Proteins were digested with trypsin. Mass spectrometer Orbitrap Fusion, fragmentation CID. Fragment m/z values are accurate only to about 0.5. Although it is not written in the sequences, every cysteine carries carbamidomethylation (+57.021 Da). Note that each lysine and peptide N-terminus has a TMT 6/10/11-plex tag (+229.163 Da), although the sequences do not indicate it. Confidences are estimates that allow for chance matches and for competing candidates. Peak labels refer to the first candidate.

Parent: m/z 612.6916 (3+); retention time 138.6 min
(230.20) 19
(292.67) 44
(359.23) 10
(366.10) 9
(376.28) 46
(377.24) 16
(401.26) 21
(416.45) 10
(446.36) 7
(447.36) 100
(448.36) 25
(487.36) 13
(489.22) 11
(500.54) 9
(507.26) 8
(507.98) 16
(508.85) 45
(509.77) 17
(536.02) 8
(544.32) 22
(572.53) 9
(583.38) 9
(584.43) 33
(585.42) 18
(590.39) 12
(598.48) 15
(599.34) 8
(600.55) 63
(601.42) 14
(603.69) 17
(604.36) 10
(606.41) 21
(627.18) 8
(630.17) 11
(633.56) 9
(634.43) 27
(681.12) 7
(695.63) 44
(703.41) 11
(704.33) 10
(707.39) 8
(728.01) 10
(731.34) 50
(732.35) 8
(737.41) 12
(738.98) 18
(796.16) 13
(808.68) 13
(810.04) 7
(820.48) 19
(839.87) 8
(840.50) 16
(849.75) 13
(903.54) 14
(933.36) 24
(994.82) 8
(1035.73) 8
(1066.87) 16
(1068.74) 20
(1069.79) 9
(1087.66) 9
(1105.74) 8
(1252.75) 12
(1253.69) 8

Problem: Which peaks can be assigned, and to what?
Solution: 376.28: y(1), 447.36: y(2), 584.43: y(3), 292.67: y(3)++, 903.54: y(6), 508.85: y(7)++, 707.39: b(3), 820.48: b(4), 1105.74: b(7), 1252.75: b(8), 627.18: b(8)++, 695.63: b(9)++, 359.23: y(1)-NH3, 1087.66: b(7)-H2O, 544.32: b(7)-H2O++, 731.34: y(4) or b(10)++, 377.24: y(1) 13C, 448.36: y(2) 13C, 1253.69: b(8) 13C

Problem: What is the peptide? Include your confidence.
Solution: QYWLITAFHAK, probability 99%

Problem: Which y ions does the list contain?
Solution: y1, y2, y3, y6 and y7.

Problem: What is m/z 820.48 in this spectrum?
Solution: Assignment for m/z 820.48: b(4), i.e. the first 4 residues (QYWL), charge 1+.

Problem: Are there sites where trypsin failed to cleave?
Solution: None present.

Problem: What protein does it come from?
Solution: TGF-beta receptor type-2 (TGFBR2, P37173), residues 320 to 330.